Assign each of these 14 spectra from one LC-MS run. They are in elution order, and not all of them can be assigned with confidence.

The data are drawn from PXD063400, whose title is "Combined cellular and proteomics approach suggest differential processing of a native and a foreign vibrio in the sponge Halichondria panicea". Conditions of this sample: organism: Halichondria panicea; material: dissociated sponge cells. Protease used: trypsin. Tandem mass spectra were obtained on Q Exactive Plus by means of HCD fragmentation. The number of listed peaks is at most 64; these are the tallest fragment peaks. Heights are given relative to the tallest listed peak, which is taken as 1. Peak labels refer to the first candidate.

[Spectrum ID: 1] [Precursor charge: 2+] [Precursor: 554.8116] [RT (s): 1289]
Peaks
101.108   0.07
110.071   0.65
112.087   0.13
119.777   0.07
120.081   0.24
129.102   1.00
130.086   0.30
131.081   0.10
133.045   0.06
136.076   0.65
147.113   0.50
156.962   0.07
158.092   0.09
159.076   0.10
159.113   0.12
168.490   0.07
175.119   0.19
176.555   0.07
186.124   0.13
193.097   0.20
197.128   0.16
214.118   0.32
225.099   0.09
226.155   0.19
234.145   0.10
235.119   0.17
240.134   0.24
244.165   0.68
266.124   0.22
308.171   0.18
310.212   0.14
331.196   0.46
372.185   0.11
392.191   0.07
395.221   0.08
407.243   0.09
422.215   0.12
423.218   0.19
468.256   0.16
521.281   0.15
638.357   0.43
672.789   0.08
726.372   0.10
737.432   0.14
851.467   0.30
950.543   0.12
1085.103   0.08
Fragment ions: 101.108 -> imm. K | 110.071 -> imm. H | 129.102 -> y1-H2O+ | 130.086 -> y1-NH3+ | 131.081 -> a2+ | 147.113 -> y1+ | 159.076 -> b2+ | 234.145 -> y2+ | 240.134 -> b3-H2O+ | 308.171 -> internal GIH | 331.196 -> y3+ | 372.185 -> b4+ | 468.256 -> y4+ | 638.357 -> y6+ | 737.432 -> y7+ | 851.467 -> y8+ | 950.543 -> y9+
Proposed peptides:
1. ASVNVGIHPSK - near certain
Mods: none | Monoisotopic mass: 1107.6037 Da | Cleavages seen: 8 of 10 | Measured neutral mass: 1107.609 Da

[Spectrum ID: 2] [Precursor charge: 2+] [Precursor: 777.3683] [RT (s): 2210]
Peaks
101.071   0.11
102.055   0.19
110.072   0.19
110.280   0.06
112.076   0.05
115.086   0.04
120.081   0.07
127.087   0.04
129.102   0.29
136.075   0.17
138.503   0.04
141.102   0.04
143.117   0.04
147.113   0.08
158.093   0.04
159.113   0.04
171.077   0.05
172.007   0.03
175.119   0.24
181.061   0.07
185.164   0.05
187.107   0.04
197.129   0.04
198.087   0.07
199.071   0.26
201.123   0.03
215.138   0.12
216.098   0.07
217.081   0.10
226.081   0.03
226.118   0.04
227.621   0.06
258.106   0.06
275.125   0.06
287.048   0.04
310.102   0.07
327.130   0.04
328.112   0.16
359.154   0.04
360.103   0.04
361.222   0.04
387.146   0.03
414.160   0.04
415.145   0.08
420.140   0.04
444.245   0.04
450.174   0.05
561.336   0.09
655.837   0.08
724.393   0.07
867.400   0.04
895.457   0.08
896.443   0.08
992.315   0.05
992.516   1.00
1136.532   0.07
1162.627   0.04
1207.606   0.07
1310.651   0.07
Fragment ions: 101.071 -> imm. Q | 102.055 -> a1+ | 136.075 -> imm. Y | 158.093 -> y1-NH3+ | 159.113 -> internal SV-CO | 175.119 -> y1+ | 187.107 -> internal SV | 198.087 -> internal SQ-H2O | 199.071 -> b2-H2O+ | 201.123 -> internal SL | 216.098 -> internal SQ | 217.081 -> b2+ | 226.118 -> internal QP | 328.112 -> b3-H2O+ | 361.222 -> y3+ | 415.145 -> b4-H2O+ | 561.336 -> y5+ | 724.393 -> y6+ | 895.457 -> y8+ | 992.516 -> y9+ | 1207.606 -> y11+
Proposed peptides:
1. ESESQPGNYSLSVR picked at isotope +1 - near certain
Mods: none | Monoisotopic mass: 1551.7165 Da | Cleavages seen: 8 of 13 | Measured neutral mass: 1552.722 Da (M+1 peak)

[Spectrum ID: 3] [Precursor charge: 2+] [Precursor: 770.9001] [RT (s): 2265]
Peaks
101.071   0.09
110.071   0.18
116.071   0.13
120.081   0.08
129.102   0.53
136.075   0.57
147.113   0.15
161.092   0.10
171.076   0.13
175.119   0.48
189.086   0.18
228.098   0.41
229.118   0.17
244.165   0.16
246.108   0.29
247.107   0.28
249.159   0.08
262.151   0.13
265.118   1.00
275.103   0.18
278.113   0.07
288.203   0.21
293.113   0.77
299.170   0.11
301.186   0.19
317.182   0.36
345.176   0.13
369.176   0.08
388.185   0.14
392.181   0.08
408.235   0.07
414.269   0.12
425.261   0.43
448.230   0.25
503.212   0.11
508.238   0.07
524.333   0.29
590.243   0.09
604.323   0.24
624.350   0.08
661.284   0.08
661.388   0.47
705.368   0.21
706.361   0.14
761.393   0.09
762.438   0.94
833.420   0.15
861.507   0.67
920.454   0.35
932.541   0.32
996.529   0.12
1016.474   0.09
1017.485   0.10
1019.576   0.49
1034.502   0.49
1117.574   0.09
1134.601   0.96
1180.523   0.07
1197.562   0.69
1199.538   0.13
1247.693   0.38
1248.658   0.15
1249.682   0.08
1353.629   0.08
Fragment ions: 110.071 -> imm. H | 136.075 -> imm. Y | 175.119 -> y1+ | 229.118 -> internal ID | 265.118 -> a2+ | 275.103 -> b2-H2O+ | 288.203 -> y2+ | 293.113 -> b2+ | 388.185 -> b3-H2O+ | 392.181 -> internal YID | 408.235 -> y3-NH3+ | 425.261 -> y3+ | 503.212 -> b4-H2O+ | 524.333 -> y4+ | 590.243 -> b5-H2O+ | 624.350 -> y11++ | 661.284 -> b6-H2O+ | 661.388 -> y5+ | 761.393 -> parent-H2O++ | 762.438 -> y6+ | 861.507 -> y7+ | 932.541 -> y8+ | 1016.474 -> b9+ | 1017.485 -> b9+ M+1 | 1019.576 -> y9+ | 1117.574 -> y10-NH3+ | 1134.601 -> y10+ | 1247.693 -> y11+
Proposed peptides:
1. EYIDSAVTHVHLR picked at isotope +1 - near certain
Mods: none | Monoisotopic mass: 1538.7841 Da | Cleavages seen: 11 of 12 | Measured neutral mass: 1539.786 Da (M+1 peak)

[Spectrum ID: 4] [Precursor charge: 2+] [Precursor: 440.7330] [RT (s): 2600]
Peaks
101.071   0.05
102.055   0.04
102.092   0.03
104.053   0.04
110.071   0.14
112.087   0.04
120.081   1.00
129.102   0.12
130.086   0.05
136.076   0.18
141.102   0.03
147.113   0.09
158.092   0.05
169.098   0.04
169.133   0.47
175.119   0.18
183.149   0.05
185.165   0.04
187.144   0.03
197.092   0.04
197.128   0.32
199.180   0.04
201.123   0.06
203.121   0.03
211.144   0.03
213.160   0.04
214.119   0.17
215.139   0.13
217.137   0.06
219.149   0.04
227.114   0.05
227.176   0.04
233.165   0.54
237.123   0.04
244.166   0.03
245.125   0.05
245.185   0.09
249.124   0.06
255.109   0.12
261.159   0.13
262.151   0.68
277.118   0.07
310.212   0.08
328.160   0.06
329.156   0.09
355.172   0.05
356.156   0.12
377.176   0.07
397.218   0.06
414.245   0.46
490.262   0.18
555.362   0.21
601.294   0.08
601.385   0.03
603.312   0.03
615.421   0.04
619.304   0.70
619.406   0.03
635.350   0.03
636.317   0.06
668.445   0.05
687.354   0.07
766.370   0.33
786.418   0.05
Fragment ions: 102.055 -> imm. E | 112.087 -> imm. R-NH3 | 120.081 -> imm. F | 158.092 -> y1-NH3+ | 175.119 -> y1+ | 233.165 -> a2+ | 237.123 -> y4-NH3++ | 245.125 -> y2-NH3+ | 261.159 -> b2+ | 262.151 -> y2+ | 377.176 -> y3+ | 490.262 -> y4+ | 601.294 -> y5-H2O+ | 619.304 -> y5+
Proposed peptides:
1. FLEIDSR picked at isotope +1 - near certain
Mods: none | Monoisotopic mass: 878.4498 Da | Cleavages seen: 5 of 6 | Measured neutral mass: 879.451 Da (M+1 peak)

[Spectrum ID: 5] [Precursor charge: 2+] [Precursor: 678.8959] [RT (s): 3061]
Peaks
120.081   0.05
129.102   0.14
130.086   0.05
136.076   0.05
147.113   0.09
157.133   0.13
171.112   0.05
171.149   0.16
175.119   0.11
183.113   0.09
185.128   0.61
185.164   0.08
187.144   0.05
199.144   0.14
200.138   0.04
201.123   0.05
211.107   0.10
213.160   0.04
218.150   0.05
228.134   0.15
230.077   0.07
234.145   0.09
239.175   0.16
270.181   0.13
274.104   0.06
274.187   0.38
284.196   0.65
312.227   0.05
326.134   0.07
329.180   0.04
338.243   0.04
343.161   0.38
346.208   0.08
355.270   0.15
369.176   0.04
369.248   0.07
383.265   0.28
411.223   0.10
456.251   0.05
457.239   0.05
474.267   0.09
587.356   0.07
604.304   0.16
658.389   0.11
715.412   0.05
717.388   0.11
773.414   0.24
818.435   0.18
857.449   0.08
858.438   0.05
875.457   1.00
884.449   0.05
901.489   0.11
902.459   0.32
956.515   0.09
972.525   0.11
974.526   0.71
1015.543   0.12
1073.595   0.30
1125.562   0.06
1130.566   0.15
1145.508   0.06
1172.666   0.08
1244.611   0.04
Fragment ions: none made
Proposed peptides: unknown
Measured neutral mass: 1355.777 Da

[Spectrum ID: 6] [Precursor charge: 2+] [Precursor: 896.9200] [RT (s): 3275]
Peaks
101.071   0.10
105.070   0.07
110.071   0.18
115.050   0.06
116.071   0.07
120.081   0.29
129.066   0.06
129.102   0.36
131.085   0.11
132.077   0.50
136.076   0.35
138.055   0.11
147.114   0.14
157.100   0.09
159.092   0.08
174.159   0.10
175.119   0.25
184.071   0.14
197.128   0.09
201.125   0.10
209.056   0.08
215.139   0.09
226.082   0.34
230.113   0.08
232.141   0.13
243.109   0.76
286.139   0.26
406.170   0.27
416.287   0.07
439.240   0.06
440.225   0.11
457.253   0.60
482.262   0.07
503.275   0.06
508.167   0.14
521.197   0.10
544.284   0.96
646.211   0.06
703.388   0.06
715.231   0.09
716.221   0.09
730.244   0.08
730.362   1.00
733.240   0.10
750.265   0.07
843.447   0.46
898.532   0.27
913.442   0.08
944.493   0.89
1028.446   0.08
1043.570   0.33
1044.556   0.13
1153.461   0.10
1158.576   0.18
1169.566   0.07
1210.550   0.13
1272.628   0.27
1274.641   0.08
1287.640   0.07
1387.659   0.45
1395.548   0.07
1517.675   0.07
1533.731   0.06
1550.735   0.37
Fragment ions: none made
Proposed peptides: no reliable match
Measured neutral mass: 1791.825 Da

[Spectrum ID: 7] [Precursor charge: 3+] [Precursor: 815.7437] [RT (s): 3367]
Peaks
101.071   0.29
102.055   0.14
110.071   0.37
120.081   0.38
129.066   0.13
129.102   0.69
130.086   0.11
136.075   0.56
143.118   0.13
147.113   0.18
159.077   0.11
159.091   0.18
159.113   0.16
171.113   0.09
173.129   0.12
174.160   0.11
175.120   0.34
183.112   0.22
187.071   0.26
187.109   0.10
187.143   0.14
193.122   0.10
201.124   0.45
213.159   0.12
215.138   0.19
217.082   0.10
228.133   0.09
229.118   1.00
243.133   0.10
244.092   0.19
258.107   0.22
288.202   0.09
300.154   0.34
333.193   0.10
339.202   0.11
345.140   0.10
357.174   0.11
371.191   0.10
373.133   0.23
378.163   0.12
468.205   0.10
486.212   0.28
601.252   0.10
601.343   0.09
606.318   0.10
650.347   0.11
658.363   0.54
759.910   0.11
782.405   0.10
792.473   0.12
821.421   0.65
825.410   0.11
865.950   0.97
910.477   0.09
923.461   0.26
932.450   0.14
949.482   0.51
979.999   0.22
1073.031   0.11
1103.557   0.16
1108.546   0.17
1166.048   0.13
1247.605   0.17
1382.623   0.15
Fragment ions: 101.071 -> imm. Q | 102.055 -> imm. E | 129.066 -> internal AG | 136.075 -> imm. Y | 143.118 -> internal GI-CO | 159.077 -> internal DA-CO | 171.113 -> internal GI | 175.120 -> y1+ | 187.071 -> internal DA | 201.124 -> a2+ | 215.138 -> internal EL-CO | 229.118 -> b2+ | 243.133 -> internal EL | 244.092 -> internal DAG | 258.107 -> internal AGE | 288.202 -> y2+ | 300.154 -> b3+ | 357.174 -> b4+ | 371.191 -> internal AGEL | 373.133 -> internal DAGE | 468.205 -> b5-H2O+ | 486.212 -> b5+ | 601.343 -> y5+ | 658.363 -> y6+ | 759.910 -> y14++ | 821.421 -> y7+ | 865.950 -> y16++ | 923.461 -> y17++ | 932.450 -> y8-NH3+ | 949.482 -> y8+ | 979.999 -> y18++ | 1073.031 -> y20++ | 1108.546 -> y21++ | 1166.048 -> y22++
Proposed peptides:
1. IDAGELDPDRVGSGIQYGNAQLR picked at isotope +1 - near certain
Mods: none | Monoisotopic mass: 2443.2092 Da | Cleavages seen: 14 of 22 | Measured neutral mass: 2444.209 Da (M+1 peak)

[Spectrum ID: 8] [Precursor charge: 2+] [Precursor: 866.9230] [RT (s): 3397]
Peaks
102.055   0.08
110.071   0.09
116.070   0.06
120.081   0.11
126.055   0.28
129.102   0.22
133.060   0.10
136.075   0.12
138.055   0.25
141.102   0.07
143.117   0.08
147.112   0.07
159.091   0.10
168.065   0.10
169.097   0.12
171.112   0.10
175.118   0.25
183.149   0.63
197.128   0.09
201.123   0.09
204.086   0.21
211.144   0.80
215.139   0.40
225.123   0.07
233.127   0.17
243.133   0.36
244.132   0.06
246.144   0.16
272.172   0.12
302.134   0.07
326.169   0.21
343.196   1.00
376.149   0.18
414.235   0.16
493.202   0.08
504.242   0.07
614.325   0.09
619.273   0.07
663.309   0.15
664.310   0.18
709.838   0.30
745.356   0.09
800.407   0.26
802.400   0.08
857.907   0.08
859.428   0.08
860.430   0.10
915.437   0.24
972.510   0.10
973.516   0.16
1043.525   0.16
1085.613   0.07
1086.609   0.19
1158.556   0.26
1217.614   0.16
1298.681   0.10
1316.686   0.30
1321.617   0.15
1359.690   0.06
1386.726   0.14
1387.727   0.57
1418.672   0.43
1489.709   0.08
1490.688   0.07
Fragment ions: 102.055 -> a1+ | 136.075 -> imm. Y | 159.091 -> imm. W | 175.118 -> y1+ | 215.139 -> a2+ | 225.123 -> b2-H2O+ | 243.133 -> b2+ | 376.149 -> internal PYD | 504.242 -> internal PYDK | 614.325 -> y4+ | 619.273 -> internal PYDKD | 709.838 -> y10++ | 745.356 -> y11++ | 800.407 -> y5+ | 857.907 -> parent-NH3++ | 915.437 -> y6+ | 1043.525 -> y7+ | 1158.556 -> y8+ | 1321.617 -> y9+ | 1418.672 -> y10+ | 1489.709 -> y11+
Proposed peptides:
1. ELAPYDKDWYYIR picked at isotope +1 - near certain
Mods: none | Monoisotopic mass: 1730.8304 Da | Cleavages seen: 9 of 12 | Measured neutral mass: 1731.831 Da (M+1 peak)

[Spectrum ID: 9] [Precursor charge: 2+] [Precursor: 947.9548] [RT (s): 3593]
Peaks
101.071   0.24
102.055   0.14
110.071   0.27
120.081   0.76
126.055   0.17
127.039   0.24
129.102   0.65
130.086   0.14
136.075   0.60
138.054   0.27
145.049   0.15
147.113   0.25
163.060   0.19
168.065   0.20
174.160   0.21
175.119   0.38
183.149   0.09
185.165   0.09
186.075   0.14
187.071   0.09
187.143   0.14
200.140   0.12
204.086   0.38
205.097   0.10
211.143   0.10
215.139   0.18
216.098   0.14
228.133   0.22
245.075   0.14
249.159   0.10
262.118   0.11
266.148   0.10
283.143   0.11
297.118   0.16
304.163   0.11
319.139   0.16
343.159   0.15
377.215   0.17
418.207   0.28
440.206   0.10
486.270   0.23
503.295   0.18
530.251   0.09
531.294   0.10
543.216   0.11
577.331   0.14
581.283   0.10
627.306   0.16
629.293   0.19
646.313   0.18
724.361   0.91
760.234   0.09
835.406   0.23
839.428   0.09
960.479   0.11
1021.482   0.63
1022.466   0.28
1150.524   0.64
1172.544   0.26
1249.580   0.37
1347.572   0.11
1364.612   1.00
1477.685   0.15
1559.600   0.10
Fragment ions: 102.055 -> imm. E | 175.119 -> y1+ | 304.163 -> y2+ | 418.207 -> y3+ | 486.270 -> b4+ | 531.294 -> y4+ | 629.293 -> y5-NH3+ | 646.313 -> y5+ | 1249.580 -> b10+ | 1347.572 -> b11-NH3+ | 1364.612 -> b11+ | 1477.685 -> b12+
Proposed peptides:
1. REVTVMDWMTDLNER - toss-up
Measured neutral mass: 1893.895 Da

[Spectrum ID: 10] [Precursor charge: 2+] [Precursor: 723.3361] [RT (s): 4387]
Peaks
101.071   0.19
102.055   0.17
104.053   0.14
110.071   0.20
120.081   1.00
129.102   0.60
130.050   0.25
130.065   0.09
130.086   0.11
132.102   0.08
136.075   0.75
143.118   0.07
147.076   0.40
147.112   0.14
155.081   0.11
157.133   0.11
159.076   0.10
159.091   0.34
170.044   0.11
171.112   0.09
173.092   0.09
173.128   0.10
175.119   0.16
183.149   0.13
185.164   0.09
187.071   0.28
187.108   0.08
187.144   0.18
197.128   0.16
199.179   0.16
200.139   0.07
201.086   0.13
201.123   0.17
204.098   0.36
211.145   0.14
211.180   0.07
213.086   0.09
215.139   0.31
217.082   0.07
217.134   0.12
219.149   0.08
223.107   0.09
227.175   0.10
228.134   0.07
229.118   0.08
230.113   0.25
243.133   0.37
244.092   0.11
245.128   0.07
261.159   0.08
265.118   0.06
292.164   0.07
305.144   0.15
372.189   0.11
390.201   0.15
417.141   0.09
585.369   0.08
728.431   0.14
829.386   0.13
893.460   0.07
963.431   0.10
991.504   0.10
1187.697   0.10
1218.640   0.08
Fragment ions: 101.071 -> imm. Q | 102.055 -> a1+ | 104.053 -> imm. M | 120.081 -> imm. F | 130.050 -> y1-NH3+ | 136.075 -> imm. Y | 143.118 -> internal VA-CO | 147.076 -> y1+ | 155.081 -> internal AT-H2O | 159.076 -> internal TG | 171.112 -> internal VA | 173.092 -> internal AT | 187.071 -> y2-NH3+ | 204.098 -> y2+ | 215.139 -> a2+ | 243.133 -> b2+ | 261.159 -> internal LF | 265.118 -> internal YT | 305.144 -> y3+ | 372.189 -> b3-H2O+ | 390.201 -> b3+
Proposed peptides:
1. ELFVATEGMYTGQ - toss-up
Measured neutral mass: 1444.658 Da

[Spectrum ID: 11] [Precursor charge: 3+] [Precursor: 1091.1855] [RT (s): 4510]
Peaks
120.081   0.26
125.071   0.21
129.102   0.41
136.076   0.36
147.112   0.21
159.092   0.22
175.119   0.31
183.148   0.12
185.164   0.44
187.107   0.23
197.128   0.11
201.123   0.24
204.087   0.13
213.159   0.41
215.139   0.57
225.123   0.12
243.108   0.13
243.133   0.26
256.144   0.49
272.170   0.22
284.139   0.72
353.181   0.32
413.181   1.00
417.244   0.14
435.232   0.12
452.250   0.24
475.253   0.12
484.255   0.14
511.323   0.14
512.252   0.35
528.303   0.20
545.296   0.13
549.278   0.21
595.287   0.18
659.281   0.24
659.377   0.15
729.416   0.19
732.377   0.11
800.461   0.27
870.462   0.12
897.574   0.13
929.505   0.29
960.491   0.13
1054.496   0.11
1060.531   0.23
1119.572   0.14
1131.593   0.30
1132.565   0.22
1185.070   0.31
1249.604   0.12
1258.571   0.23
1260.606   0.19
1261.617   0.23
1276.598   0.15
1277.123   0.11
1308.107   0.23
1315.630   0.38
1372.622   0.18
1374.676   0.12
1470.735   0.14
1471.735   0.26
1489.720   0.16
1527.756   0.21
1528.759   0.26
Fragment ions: 120.081 -> imm. F | 129.102 -> y1-H2O+ | 136.076 -> imm. Y | 147.112 -> y1+ | 159.092 -> imm. W | 201.123 -> y2-NH3+ | 215.139 -> a2+ | 225.123 -> b2-H2O+ | 243.133 -> b2+ | 413.181 -> internal PWE | 475.253 -> y4+ | 659.281 -> internal PWEVM(+15.99) | 732.377 -> y6+ | 960.491 -> y8+ | 1185.070 -> y19++ | 1249.604 -> y20-H2O++ | 1258.571 -> y20++ | 1308.107 -> y21++ | 1315.630 -> y11+ | 1372.622 -> y22++
Proposed peptides:
1. ELPWEVM(+15.99)PDLFFYRDPEEVEKEEQAK picked at isotope +2 - very likely
Mods: oxidation on M7 | Monoisotopic mass: 3268.5274 Da | Cleavages seen: 10 of 25 | Measured neutral mass: 3270.535 Da (M+2 peak)

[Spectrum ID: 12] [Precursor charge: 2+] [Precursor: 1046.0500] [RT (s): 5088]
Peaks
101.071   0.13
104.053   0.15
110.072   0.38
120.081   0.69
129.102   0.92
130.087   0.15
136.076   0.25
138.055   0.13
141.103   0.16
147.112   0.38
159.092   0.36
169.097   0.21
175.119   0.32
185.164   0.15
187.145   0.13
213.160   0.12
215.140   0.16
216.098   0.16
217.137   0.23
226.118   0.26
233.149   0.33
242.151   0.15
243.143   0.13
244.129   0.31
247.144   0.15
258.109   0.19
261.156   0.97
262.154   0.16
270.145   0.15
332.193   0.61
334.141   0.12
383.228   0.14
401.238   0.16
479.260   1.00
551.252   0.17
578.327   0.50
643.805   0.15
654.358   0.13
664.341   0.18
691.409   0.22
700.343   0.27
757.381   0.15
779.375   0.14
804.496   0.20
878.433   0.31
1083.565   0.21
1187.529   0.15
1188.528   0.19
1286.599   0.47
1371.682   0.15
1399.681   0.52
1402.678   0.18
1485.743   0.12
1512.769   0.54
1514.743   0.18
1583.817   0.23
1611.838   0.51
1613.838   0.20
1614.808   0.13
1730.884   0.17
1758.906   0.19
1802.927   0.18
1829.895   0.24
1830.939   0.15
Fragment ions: 101.071 -> imm. Q | 104.053 -> imm. M | 120.081 -> imm. F | 129.102 -> y1-H2O+ | 130.087 -> y1-NH3+ | 147.112 -> y1+ | 185.164 -> internal VL-CO | 213.160 -> internal VL | 217.137 -> a2+ | 242.151 -> internal LQ | 243.143 -> y2-H2O+ | 244.129 -> y2-NH3+ | 247.144 -> internal VF | 258.109 -> internal QE | 261.156 -> y2+ | 332.193 -> y3+ | 479.260 -> y4+ | 578.327 -> y5+ | 691.409 -> y6+ | 700.343 -> b12++ | 1371.682 -> a12+ | 1399.681 -> b12+ | 1512.769 -> b13+ | 1611.838 -> b14+ | 1758.906 -> b15+
Proposed peptides:
1. MLQEDELRDAVVLVFANK picked at isotope +1 - very likely
Mods: none | Monoisotopic mass: 2089.0878 Da | Cleavages seen: 6 of 17 | Measured neutral mass: 2090.085 Da (M+1 peak)

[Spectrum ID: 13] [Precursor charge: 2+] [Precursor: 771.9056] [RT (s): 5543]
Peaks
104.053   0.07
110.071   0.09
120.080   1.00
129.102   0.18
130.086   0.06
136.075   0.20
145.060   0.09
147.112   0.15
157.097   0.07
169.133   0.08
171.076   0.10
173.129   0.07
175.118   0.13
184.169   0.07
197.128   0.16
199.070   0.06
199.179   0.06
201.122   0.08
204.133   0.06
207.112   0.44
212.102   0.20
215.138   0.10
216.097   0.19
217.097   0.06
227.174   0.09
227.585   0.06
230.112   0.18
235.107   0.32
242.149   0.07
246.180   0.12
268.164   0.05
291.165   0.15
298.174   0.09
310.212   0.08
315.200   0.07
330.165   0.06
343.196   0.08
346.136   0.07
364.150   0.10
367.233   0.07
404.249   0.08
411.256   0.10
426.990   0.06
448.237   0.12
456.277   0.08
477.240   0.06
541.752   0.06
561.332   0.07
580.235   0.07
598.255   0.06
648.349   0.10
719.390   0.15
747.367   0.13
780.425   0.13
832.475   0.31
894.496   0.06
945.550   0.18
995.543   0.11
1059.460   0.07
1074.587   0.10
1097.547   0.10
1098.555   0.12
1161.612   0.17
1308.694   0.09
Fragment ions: none made
Proposed peptides: unidentified
Measured neutral mass: 1541.797 Da

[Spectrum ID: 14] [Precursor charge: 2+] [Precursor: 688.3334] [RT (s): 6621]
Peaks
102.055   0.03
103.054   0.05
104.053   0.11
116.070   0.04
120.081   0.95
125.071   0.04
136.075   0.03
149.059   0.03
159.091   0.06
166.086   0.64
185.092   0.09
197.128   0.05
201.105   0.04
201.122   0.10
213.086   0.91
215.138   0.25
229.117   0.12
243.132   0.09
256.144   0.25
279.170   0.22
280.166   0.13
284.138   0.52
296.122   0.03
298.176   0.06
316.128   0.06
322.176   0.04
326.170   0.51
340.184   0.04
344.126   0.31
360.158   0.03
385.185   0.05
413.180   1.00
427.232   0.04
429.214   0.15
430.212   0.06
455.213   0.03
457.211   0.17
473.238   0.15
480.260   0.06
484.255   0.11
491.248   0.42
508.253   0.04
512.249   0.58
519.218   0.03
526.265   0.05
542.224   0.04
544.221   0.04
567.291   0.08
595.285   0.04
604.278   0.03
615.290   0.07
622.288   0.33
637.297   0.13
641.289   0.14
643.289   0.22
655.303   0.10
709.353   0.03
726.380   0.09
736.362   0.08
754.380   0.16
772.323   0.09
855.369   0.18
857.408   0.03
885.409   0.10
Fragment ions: 102.055 -> a1+ | 104.053 -> imm. M | 120.081 -> imm. F | 159.091 -> imm. W | 166.086 -> y1+ | 215.138 -> a2+ | 243.132 -> b2+ | 279.170 -> y2+ | 322.176 -> b3-H2O+ | 326.170 -> internal PDL | 340.184 -> b3+ | 344.126 -> internal MPD | 360.158 -> internal EVM | 413.180 -> internal PWE | 457.211 -> internal EVMP | 473.238 -> y4-H2O+ | 491.248 -> y4+ | 508.253 -> b4-H2O+ | 512.249 -> internal PWEV | 526.265 -> b4+ | 604.278 -> y5-H2O+ | 622.288 -> y5+ | 637.297 -> b5-H2O+ | 643.289 -> internal PWEVM | 655.303 -> b5+ | 726.380 -> a6+ | 736.362 -> b6-H2O+ | 754.380 -> b6+ | 885.409 -> b7+
Proposed peptides:
1. ELPWEVMPDLF - near certain
Mods: none | Monoisotopic mass: 1374.6530 Da | Cleavages seen: 8 of 10 | Measured neutral mass: 1374.652 Da